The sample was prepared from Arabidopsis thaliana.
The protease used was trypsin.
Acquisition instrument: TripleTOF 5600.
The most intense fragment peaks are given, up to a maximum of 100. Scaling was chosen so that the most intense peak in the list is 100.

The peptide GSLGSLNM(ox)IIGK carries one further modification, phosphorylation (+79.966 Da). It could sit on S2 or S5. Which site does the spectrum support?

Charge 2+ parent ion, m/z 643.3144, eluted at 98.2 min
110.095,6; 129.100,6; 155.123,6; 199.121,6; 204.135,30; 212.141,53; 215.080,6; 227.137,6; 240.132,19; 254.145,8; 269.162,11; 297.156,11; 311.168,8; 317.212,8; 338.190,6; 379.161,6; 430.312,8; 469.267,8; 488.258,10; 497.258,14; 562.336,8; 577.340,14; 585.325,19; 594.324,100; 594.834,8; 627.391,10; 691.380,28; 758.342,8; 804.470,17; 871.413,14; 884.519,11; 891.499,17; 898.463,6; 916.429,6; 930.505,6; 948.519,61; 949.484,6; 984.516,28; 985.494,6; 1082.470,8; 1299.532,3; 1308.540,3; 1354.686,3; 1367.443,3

Looking at y8 at 891.499 and y9 at 948.519, the match is with S2, not with S5. It sits on S2: GS(ph)LGSLNM(ox)IIGK.

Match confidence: high, 99%
Ion assignments: 204.135 y2, 240.132 b3-H3PO4, 297.156 b4-H3PO4, 488.258 internal LNM(ox)I, 577.340 y5, 594.324 precursor-H3PO4^2, 691.380 y6, 804.470 y7, 884.519 y9-CH4SO, 891.499 y8, 930.505 y9-H2O, 948.519 y9, 984.516 b10-H3PO4